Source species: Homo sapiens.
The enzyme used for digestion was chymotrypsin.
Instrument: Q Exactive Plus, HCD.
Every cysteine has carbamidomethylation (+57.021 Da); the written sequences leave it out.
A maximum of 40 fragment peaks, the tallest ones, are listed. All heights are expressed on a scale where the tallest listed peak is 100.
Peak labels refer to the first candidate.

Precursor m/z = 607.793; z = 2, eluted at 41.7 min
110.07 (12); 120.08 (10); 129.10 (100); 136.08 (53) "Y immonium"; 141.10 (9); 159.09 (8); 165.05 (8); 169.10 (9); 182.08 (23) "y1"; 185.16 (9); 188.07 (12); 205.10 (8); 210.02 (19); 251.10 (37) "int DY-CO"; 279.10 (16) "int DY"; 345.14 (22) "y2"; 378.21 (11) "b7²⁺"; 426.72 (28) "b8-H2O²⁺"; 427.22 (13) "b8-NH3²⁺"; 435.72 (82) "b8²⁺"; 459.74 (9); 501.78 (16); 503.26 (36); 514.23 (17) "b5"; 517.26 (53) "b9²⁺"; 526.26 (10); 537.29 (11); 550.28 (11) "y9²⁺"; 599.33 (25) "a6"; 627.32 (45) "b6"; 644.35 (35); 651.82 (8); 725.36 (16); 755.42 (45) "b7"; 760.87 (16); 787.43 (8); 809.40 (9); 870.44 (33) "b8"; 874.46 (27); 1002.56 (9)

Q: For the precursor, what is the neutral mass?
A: With 1.00728 as the proton mass, (m/z − 1.00728) × 2 = 1213.571 Da.

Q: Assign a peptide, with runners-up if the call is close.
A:
- DRGANLKDYY [confident]

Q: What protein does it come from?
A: ATP-dependent RNA helicase A (DHX9, Q08211), residues 140 to 149.

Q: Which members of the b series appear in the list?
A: b5, b6, b7, b8 and b9.

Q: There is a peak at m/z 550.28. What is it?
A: The signal at m/z 550.28 is annotated y9²⁺: the last 9 residues (RGANLKDYY), charge 2+.

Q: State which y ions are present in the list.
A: y1, y2 and y9.